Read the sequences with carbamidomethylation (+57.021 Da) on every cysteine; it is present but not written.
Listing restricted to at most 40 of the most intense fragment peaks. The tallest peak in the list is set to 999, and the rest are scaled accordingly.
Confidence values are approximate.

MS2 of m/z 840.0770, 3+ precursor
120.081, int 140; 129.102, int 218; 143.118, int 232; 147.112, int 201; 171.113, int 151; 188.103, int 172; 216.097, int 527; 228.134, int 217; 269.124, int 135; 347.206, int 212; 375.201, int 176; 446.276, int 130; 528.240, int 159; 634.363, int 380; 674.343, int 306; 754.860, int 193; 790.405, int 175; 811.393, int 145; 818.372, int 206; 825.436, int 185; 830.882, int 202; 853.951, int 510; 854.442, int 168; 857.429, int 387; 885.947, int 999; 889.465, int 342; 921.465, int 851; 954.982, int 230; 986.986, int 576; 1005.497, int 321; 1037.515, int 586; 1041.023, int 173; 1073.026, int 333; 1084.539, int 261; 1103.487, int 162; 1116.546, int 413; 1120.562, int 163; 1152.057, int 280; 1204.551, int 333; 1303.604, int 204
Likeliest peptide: NTASATMAGPSM[Oxidation]DGSNLIVGQARPR
Estimated confidence: 90%
Next best: none
Modifications: oxidation on M12; Calculated mass: 2517.2064 Da; Precursor mass error: +1.1 ppm; Share of listed intensity explained: 66%; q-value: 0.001; Protein's organism: Marchantia polymorpha
Peak labels: 885.947 (y17^2), 921.465 (y18^2), 1037.515 (y20^2), 986.986 (y19^2), 216.097 (b2), 853.951 (y17-CH4SO^2), 1116.546 (y22^2), 857.429 (y16^2), 634.363 (y12^2), 889.465 (y18-CH4SO^2), 1073.026 (y21^2), 1152.057 (y23^2), 1084.539 (y22-CH4SO^2), 954.982 (y19-CH4SO^2), 228.134 (int(NL)), 825.436 (y16-CH4SO^2), 1041.023 (y21-CH4SO^2), 188.103 (a2), 528.240 (b6-H2O), 269.124 (b3-H2O)

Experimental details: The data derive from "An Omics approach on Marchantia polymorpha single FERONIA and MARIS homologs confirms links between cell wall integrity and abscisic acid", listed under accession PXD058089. Taxonomy: Marchantia polymorpha. Conditions of this sample: run type: fraction series; material: thallus with rhizoids; pooled conditions: Tak-1, Tak-2, Mpfer-1, Mpmri-1; extract: strong cation exchange fractionation; fraction: SCX fraction 7. Digest: trypsin. Recorded with HCD fragmentation (instrument: Q Exactive Plus).